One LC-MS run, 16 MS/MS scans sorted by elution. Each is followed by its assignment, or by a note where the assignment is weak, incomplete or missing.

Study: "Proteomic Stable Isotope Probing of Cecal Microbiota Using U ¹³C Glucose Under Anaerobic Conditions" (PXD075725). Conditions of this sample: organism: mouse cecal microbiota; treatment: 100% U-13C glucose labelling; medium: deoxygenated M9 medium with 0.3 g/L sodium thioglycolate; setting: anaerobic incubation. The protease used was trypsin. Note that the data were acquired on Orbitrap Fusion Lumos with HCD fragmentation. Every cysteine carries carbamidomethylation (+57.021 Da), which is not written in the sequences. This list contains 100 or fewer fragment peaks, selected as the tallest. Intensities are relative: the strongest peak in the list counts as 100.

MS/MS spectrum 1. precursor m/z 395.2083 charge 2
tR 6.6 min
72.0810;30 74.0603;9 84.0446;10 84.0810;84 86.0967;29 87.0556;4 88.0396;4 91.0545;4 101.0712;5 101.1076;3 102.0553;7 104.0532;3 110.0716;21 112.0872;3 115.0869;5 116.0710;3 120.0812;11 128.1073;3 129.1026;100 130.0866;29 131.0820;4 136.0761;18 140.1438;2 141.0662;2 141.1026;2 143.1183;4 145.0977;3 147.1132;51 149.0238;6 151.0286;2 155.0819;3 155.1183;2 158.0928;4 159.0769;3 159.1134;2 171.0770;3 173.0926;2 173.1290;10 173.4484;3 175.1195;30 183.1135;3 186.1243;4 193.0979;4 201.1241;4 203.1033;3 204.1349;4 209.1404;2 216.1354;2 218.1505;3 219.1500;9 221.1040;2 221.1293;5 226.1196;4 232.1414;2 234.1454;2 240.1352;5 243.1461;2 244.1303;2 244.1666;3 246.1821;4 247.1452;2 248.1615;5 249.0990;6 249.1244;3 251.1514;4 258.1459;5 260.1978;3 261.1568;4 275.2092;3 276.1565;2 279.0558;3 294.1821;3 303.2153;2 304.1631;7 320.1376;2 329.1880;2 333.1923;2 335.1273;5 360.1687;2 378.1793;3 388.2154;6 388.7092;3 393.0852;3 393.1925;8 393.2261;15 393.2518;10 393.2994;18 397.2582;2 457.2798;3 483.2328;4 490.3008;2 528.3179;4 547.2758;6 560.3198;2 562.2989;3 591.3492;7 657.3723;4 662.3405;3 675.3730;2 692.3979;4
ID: none found

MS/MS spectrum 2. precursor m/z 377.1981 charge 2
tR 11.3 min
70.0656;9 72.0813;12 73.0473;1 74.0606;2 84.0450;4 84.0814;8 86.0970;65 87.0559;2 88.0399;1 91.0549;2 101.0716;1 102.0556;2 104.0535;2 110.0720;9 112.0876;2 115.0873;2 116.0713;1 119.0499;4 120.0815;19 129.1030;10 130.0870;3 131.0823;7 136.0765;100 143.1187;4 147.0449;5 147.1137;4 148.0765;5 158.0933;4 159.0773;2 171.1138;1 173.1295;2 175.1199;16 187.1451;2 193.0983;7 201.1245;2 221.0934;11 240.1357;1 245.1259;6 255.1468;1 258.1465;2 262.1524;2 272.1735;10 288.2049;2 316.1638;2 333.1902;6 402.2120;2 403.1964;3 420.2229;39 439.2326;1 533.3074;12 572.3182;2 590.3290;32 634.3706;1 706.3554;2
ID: YGISASR (prob. 98%)
Formula: C32H52N10O11
Precursor mass error: -0.1 ppm
Explained intensity: 72%
Backbone bonds with an ion: 6 of 6
Explained peaks:
175.12: y1
262.15: y2
333.19: y3
420.22: y4
533.31: y5
590.33: y6
221.09: b2
158.09: y1-NH3
245.13: y2-NH3
402.21: y4-H2O
572.32: y6-H2O
316.16: b3-H2O
403.20: b4-H2O
193.10: a2
131.08: internal-SA-CO
143.12: internal-GI-CO
159.08: internal-SA
171.11: internal-GI
173.13: internal-IS-CO
201.12: internal-IS
240.14: internal-GIS-H2O
258.15: internal-GIS
86.10: imm(L/I)
112.09: imm(R-NH3)
136.08: imm(Y)

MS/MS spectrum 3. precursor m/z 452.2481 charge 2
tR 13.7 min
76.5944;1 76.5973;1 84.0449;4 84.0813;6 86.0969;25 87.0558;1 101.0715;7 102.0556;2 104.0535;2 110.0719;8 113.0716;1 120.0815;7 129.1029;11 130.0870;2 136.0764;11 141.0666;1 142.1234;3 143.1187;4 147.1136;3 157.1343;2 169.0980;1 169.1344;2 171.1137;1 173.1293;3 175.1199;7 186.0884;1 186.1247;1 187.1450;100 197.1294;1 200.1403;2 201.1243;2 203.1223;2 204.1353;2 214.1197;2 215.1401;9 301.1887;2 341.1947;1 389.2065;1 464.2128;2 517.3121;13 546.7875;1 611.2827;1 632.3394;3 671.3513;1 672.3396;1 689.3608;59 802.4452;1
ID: TIGDTQLR (prob. 95%)
Formula: C37H66N12O14
Precursor mass error: -0.6 ppm
Explained intensity: 73%
Backbone bonds with an ion: 5 of 7
Explained peaks:
175.12: y1
517.31: y4
632.34: y5
689.36: y6
802.45: y7
215.14: b2
671.35: y6-H2O
672.34: y6-NH3
197.13: b2-H2O
187.15: a2
143.12: internal-IG-CO
171.11: internal-IG
84.04: imm(Q-NH3)
86.10: imm(L/I)
101.07: imm(Q)

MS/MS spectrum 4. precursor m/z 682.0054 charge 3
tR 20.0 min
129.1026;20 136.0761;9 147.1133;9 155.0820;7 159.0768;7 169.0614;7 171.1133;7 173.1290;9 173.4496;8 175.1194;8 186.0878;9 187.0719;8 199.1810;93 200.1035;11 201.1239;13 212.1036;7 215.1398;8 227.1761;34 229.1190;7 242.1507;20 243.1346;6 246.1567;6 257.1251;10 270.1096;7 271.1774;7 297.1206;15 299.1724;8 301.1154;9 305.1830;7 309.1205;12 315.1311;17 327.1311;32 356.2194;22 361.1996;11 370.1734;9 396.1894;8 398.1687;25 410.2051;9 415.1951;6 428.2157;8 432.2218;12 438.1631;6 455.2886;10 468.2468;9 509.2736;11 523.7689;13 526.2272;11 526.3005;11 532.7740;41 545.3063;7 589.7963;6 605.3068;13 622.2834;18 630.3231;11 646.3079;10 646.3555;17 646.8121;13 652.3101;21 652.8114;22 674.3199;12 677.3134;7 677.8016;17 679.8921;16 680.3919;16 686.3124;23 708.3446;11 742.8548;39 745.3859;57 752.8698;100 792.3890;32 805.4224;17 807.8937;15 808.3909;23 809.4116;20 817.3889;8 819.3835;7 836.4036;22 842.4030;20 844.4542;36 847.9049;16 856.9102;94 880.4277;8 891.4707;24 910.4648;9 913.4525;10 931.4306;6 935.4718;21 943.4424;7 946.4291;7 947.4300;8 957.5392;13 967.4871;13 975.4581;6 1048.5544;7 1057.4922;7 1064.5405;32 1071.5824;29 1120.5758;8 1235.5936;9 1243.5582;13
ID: unidentified

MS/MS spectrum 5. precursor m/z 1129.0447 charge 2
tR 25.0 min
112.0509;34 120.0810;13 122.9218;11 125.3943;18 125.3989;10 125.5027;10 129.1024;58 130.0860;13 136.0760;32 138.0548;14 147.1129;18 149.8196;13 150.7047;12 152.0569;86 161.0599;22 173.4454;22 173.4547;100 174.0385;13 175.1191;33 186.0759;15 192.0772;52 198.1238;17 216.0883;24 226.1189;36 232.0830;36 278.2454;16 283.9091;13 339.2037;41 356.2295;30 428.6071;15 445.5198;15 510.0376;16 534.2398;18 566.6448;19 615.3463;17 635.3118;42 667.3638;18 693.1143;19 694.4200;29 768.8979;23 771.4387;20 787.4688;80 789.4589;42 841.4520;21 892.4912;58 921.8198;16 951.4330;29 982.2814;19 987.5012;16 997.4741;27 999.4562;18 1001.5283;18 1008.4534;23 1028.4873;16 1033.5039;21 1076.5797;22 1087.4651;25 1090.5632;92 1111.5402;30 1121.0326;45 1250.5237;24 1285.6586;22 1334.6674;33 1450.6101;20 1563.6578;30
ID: KINPQINAQYSSYDNATSSR (prob. 90%)
Formula: C95H149N29O35
Precursor mass error: -1.0 ppm
Explained intensity: 20%
Backbone bonds with an ion: 7 of 19
Explained peaks:
175.12: y1
635.31: y6
1087.47: y10
1250.52: y11
1563.66: y14
951.43: y17 2+
1008.45: y18 2+
356.23: b3
694.42: b6
999.46: y18-H2O 2+
339.20: b3-NH3
136.08: imm(Y)

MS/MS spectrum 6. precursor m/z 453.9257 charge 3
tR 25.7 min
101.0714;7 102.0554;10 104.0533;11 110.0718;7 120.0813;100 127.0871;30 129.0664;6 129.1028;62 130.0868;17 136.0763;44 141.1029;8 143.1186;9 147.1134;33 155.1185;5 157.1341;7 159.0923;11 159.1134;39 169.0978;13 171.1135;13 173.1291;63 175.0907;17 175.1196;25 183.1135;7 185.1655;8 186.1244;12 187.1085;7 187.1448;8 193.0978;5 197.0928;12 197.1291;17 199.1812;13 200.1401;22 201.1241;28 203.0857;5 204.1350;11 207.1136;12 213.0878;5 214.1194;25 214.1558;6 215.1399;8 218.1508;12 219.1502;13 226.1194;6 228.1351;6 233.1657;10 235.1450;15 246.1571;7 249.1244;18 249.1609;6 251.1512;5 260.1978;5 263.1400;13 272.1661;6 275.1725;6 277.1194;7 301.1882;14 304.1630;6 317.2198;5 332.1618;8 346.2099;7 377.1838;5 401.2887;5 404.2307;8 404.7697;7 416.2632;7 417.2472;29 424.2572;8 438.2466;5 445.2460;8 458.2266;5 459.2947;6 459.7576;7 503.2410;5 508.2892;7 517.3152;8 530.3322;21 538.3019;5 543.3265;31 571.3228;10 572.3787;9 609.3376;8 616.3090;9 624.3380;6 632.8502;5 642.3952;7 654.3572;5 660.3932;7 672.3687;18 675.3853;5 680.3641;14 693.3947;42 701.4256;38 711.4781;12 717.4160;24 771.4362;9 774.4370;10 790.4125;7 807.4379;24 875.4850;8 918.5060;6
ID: QISIFVENKPGK (prob. 98%)
Formula: C62H102N16O18
Precursor mass error: -0.4 ppm
Explained intensity: 27%
Backbone bonds with an ion: 7 of 11
Explained peaks:
147.11: y1
204.14: y2
301.19: y3
543.33: y5
272.17: y5 2+
672.37: y6
771.44: y7
918.51: y8
459.76: y8 2+
129.10: y1-H2O
130.09: y1-NH3
186.12: y2-H2O
187.11: y2-NH3
654.36: y6-H2O
424.26: b4-H2O
571.32: b5-H2O
101.07: a1
214.16: a2
102.06: imm(E)
120.08: imm(F)

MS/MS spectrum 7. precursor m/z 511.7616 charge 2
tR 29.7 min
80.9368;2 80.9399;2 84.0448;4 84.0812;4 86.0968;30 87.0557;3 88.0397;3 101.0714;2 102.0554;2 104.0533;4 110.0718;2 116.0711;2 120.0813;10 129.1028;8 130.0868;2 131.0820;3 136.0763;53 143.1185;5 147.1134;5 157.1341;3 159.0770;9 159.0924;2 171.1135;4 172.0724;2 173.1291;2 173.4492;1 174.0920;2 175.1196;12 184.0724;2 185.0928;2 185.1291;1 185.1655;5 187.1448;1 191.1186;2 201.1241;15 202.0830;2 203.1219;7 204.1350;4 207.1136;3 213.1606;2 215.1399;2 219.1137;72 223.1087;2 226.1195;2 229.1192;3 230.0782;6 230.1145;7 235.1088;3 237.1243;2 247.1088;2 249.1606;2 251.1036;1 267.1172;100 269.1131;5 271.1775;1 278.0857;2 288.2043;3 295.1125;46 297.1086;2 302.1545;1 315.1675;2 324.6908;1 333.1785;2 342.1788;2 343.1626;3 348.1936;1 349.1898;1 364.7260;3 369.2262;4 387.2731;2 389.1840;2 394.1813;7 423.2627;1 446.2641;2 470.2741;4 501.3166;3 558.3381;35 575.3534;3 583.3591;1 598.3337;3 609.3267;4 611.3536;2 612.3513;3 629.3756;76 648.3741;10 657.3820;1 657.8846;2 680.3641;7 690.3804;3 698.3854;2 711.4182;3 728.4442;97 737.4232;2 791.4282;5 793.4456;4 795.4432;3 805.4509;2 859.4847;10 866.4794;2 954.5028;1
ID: NDLAYLEGK (prob. 90%)
Formula: C45H71N11O16
Precursor mass error: +0.6 ppm
Explained intensity: 18%
Backbone bonds with an ion: 7 of 8
Explained peaks:
147.11: y1
204.14: y2
333.18: y3
446.26: y4
609.33: y5
680.36: y6
793.45: y7
230.08: b2
343.16: b3
129.10: y1-H2O
130.09: y1-NH3
87.06: a1
202.08: a2
315.17: a3
84.04: imm(E-H2O)
84.08: imm(K-NH3)
86.10: imm(L/I)
88.04: imm(D)
102.06: imm(E)
136.08: imm(Y)
Probably mixed in: YMVAGNVLR/2 at m/z 511.78, with y1 175.12, y2 288.20, b2 295.11, y3 387.27, b3 394.18, y4 501.32, y5 558.34, y6 629.38, y7 728.44, y8 859.48

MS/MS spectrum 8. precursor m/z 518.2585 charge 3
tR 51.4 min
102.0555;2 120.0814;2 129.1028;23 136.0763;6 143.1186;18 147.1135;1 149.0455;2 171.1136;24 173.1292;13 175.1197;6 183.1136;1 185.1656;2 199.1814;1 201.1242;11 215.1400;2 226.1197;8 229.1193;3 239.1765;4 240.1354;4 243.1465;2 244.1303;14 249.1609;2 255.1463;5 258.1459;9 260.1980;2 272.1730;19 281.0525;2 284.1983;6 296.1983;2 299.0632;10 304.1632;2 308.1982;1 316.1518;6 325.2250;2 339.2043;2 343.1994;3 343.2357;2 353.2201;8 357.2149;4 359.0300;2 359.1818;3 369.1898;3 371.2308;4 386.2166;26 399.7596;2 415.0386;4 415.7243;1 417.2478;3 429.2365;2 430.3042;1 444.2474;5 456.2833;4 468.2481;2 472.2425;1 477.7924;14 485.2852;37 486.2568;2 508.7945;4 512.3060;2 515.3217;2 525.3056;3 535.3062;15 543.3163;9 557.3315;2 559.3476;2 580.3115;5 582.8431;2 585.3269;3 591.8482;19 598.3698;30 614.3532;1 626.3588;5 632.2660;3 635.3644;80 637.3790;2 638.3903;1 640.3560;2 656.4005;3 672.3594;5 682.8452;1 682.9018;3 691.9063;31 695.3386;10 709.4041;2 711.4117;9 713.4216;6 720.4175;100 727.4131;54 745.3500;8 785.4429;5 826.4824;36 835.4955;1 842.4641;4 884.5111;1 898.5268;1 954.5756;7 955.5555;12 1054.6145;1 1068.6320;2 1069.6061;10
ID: STGRDDLLDYIER (prob. 90%)
Formula: C65H105N19O25
Precursor mass error: +0.5 ppm
Explained intensity: 5%
Backbone bonds with an ion: 8 of 12
Explained peaks:
175.12: y1
304.16: y2
417.25: y3
580.31: y4
695.34: y5
682.85: y11 2+
632.27: b6
745.35: b7
102.06: imm(E)
136.08: imm(Y)
Probably mixed in: LGLSLDKVEIVNPR/3 at m/z 518.31, with b2 171.11, y2 272.17, b3 284.20, b4 371.23, y3 386.22, y4 485.29, y5 598.37, y6 727.41, y7 826.48, y8 954.58, b9 955.56, b10 1068.63, y9 1069.61

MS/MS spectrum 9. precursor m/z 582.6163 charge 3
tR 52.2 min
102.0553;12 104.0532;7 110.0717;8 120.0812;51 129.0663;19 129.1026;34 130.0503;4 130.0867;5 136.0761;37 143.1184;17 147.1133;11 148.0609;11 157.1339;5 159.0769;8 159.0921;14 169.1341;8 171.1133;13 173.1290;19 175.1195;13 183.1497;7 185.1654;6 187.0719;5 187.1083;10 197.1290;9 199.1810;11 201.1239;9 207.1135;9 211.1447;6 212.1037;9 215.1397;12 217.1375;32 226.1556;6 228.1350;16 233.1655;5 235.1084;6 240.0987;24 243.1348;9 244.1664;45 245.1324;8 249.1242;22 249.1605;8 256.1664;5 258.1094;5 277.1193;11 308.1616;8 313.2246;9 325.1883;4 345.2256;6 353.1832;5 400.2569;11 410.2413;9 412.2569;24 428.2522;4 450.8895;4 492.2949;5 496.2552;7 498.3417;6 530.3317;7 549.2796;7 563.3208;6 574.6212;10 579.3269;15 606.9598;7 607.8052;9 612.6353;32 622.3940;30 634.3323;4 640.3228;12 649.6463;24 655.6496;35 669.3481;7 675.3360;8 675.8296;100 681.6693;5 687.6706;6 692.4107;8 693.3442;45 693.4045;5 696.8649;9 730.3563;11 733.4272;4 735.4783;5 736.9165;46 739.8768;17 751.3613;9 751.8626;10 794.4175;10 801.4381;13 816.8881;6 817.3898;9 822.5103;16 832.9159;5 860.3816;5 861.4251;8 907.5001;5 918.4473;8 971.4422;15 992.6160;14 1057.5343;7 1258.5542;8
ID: EILESHGYEGAATGSPK (prob. 55%)
Explained peaks:
147.11: y1
244.17: y2
243.13: b2
129.10: y1-H2O
130.09: y1-NH3
226.16: y2-H2O
102.06: a1
215.14: a2
110.07: imm(H)
136.08: imm(Y)

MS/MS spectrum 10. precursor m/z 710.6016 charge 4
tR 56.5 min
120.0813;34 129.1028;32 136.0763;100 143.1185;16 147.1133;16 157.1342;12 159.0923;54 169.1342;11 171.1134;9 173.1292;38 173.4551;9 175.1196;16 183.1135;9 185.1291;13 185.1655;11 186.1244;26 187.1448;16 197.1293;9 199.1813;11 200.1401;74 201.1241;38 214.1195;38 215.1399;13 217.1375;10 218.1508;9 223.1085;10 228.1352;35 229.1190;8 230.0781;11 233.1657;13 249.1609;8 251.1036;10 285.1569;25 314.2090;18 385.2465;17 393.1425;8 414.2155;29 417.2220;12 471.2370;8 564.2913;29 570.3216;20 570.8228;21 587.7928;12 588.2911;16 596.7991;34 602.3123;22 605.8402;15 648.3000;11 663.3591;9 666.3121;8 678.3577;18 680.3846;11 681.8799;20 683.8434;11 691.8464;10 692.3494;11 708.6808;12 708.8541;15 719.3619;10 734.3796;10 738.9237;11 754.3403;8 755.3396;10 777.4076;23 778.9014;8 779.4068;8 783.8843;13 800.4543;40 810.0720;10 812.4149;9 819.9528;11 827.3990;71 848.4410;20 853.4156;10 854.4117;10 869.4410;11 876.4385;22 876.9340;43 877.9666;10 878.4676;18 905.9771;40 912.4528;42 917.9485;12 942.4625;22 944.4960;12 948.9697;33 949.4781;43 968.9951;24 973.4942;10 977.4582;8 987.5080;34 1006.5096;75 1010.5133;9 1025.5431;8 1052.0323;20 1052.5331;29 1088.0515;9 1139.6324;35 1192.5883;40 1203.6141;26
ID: YSISNTAEYGDYITGEKIITDETKK (prob. 90%)
Formula: C125H195N29O46
Precursor mass error: -1.3 ppm
Explained intensity: 18%
Backbone bonds with an ion: 8 of 24
Explained peaks:
147.11: y1
681.88: y12 2+
819.95: y14 2+
905.98: y16 2+
987.51: y17 2+
1052.03: y18 2+
251.10: b2
666.31: b6
129.10: y1-H2O
602.31: y5-H2O
648.30: b6-H2O
223.11: a2
136.08: imm(Y)
1052.53: y18 2+ M+1
Probably mixed in: NLWGTANVFGNAR/2 at m/z 710.36, with y1 175.12, b2 228.14, b3 414.22, y4 417.22, b4 471.24, y5 564.29, y6 663.36, y7 777.41, y8 848.44, y10 1006.51, y11 1192.59

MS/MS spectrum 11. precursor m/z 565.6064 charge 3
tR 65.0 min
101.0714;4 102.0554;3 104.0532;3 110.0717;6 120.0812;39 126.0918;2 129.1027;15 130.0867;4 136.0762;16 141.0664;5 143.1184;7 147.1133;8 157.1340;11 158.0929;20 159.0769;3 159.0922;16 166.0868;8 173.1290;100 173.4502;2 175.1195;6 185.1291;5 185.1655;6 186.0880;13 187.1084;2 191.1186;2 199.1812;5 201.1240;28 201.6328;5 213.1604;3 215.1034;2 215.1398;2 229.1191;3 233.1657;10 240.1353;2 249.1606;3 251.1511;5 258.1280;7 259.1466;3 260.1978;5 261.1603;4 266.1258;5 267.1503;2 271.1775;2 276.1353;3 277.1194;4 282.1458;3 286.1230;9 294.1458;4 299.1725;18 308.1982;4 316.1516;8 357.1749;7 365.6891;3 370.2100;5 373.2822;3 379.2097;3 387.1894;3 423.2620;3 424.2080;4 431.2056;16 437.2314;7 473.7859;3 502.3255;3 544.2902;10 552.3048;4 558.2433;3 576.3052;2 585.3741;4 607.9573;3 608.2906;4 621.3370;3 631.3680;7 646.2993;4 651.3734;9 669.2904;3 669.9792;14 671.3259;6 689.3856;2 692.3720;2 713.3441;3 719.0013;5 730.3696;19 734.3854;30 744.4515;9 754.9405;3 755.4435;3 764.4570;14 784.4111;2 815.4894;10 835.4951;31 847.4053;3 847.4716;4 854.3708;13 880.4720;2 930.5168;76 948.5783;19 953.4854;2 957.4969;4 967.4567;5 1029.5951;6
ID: not identified
A peptide near this m/z would explain some peaks: TVDALEELLK/2 at m/z 565.82, with y1 147.11, b2 201.12, y2 260.20, b3 316.15, y3 373.28, b4 387.19, y4 502.33, y5 631.37, y6 744.45, y7 815.49, y8 930.52

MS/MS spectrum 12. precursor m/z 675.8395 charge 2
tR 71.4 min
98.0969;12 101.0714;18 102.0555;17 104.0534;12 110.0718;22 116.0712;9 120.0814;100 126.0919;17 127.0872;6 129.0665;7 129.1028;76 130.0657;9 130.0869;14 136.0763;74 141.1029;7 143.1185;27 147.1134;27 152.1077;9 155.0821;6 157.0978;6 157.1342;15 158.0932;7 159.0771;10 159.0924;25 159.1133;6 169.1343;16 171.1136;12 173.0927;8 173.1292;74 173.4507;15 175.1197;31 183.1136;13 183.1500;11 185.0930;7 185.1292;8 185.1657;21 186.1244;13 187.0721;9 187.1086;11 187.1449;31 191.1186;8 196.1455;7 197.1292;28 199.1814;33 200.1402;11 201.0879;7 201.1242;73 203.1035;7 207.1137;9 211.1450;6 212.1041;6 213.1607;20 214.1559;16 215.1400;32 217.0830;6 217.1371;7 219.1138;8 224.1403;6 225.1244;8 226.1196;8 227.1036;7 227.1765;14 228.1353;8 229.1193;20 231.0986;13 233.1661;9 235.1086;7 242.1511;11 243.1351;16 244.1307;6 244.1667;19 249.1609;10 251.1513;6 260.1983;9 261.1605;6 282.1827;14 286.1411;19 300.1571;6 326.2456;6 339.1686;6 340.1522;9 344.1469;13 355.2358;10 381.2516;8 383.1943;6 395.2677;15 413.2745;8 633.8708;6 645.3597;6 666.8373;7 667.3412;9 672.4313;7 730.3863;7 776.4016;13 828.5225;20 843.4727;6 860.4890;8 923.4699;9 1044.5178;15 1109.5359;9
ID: unidentified

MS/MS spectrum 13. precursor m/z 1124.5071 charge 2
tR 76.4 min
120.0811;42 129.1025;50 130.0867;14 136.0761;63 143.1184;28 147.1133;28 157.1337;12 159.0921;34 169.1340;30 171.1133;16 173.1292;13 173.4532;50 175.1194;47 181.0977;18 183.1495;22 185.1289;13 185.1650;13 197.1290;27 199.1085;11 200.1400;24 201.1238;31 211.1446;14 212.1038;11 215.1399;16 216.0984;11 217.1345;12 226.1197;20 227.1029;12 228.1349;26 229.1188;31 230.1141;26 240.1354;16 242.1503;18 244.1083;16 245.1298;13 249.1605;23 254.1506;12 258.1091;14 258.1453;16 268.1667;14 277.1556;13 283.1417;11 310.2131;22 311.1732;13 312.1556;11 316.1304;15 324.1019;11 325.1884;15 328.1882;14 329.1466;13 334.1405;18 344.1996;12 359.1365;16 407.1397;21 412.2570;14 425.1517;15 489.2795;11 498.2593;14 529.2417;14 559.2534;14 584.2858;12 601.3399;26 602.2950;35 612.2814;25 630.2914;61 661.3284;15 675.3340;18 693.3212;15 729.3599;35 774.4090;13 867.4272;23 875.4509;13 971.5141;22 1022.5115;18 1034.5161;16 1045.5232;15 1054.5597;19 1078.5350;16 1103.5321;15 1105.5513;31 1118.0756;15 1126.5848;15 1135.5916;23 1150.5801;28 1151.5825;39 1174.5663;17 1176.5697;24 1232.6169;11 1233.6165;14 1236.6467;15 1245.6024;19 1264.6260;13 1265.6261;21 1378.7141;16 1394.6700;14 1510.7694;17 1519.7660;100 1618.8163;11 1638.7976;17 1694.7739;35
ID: LYFGDDDSMVAEVIDNTTSR (prob. 50%)
Explained peaks:
175.12: y1
693.32: y6
1034.52: y9
1105.55: y10
277.16: b2
249.16: a2
120.08: imm(F)
136.08: imm(Y)

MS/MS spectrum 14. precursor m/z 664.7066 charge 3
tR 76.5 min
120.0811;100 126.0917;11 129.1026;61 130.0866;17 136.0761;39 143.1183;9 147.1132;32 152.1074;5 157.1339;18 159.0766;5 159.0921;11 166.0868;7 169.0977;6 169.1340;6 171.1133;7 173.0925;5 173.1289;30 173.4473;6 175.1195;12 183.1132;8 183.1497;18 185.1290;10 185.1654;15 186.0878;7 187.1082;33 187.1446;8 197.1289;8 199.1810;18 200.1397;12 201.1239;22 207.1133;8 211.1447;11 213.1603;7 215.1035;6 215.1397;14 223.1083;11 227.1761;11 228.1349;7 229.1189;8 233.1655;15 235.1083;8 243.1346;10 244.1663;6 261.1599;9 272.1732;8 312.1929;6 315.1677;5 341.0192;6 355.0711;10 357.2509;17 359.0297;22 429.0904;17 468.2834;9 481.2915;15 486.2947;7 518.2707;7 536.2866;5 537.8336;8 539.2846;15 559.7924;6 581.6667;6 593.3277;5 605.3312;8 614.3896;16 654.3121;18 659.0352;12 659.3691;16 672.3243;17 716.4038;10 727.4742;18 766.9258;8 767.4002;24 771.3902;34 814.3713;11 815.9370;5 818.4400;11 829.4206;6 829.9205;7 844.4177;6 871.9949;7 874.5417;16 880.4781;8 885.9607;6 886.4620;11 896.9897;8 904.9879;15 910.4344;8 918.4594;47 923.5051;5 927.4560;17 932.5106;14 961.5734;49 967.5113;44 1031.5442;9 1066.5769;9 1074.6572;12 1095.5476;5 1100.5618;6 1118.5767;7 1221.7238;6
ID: no confident match

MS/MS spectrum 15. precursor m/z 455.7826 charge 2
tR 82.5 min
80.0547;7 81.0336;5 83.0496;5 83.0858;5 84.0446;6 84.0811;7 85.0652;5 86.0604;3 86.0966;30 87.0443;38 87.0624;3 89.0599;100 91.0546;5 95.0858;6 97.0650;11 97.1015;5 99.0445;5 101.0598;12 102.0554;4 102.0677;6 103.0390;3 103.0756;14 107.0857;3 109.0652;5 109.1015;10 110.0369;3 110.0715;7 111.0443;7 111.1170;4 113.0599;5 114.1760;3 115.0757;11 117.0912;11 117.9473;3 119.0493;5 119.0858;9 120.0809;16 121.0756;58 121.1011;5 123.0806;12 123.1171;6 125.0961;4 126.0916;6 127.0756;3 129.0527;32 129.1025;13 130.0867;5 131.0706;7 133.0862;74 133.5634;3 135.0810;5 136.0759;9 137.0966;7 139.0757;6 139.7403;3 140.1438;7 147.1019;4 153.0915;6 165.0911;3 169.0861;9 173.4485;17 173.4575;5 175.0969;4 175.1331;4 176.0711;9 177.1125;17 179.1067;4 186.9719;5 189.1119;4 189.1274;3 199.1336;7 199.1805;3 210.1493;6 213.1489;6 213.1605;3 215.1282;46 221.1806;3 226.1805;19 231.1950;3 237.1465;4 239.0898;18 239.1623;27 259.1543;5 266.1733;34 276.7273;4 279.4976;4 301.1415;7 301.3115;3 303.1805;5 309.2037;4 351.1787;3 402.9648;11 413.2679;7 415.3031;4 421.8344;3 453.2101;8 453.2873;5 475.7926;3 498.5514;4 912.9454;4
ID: not identified

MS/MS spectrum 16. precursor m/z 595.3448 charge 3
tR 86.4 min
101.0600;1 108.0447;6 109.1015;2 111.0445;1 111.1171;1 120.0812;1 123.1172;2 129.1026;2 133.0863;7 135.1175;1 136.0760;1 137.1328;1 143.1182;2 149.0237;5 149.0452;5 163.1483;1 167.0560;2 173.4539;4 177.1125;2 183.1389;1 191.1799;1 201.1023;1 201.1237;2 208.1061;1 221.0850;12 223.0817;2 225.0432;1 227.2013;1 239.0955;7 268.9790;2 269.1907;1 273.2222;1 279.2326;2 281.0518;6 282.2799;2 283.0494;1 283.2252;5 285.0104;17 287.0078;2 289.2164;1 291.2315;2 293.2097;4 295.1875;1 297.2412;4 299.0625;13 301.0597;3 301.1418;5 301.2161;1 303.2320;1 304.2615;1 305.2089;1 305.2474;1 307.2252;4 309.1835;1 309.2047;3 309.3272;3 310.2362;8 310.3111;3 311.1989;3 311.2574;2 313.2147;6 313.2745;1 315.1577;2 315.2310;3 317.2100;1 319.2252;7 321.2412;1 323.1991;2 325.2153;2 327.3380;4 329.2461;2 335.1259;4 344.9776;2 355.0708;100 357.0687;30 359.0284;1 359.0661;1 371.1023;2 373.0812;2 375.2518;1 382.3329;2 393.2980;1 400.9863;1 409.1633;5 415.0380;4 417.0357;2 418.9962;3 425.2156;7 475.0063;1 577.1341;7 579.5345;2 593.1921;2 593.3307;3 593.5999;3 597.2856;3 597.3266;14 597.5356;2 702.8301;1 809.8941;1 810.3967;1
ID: unknown